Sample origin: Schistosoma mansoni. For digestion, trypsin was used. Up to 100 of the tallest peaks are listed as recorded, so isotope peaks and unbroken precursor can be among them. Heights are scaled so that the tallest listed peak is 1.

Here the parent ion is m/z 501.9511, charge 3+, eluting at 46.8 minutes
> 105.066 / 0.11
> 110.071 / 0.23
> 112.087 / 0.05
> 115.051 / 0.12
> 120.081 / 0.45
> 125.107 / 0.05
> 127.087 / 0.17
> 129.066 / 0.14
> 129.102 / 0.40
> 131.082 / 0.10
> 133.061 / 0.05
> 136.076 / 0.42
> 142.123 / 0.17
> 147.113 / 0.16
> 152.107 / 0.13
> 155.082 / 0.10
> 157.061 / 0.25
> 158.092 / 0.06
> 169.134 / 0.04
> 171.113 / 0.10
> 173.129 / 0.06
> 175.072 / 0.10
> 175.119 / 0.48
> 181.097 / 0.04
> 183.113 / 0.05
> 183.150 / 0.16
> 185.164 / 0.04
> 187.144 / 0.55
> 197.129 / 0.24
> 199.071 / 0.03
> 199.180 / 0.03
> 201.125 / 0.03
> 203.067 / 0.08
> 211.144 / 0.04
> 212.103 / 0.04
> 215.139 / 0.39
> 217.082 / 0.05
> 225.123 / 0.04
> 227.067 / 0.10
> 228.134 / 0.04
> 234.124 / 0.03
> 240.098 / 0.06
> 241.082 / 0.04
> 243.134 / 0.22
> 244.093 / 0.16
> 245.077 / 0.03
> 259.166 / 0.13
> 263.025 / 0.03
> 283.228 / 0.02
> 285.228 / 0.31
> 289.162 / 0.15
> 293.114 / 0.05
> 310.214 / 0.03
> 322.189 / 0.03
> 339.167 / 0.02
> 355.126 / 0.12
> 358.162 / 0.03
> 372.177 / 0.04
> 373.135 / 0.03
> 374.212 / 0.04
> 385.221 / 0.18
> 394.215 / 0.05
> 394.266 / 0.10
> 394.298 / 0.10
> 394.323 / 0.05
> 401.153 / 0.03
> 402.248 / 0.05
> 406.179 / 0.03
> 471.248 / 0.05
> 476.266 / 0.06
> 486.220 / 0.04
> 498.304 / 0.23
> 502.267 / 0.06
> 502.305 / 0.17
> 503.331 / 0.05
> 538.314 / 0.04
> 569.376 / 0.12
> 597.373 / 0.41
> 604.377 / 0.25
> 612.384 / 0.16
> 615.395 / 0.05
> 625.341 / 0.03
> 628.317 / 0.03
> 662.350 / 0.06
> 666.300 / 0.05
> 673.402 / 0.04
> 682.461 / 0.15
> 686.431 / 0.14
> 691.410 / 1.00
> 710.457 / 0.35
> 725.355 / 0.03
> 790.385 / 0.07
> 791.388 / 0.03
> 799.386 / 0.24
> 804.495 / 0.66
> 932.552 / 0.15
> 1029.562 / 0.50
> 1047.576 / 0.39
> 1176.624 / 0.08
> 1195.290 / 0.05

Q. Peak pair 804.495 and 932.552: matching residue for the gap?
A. The gap amounts to 128.057; the matching residue is glutamine (Q) at residue mass 128.059.

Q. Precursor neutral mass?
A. The value is 1502.831 Da, the product of (m/z − 1.00728) and 3.

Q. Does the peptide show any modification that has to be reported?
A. The answer is no.

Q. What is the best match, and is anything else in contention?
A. LTLEDQLSTSLKR
Confidence: high, 99%

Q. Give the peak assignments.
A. y6 at 691.410, y7 at 804.495, a2 at 187.144, y9-H2O at 1029.562, y1 at 175.119, b2 at 215.139, y9 at 1047.576, y5 at 604.377, b2-H2O at 197.129, y8 at 932.552, EDQ-H2O internal at 355.126, y10 at 1176.624, y1-NH3 at 158.092, imm(R-NH3) at 112.087, y6-H2O at 673.402, LEDQ internal at 486.220, EDQ internal at 373.135, LED internal at 358.162, b3-H2O at 310.214
Probable second peptide in the scan: IEEVIQEGQAMVR [z=3] - b2 at 243.134, b3 at 372.177, b4 at 471.248, y4 at 476.266, y7 at 790.385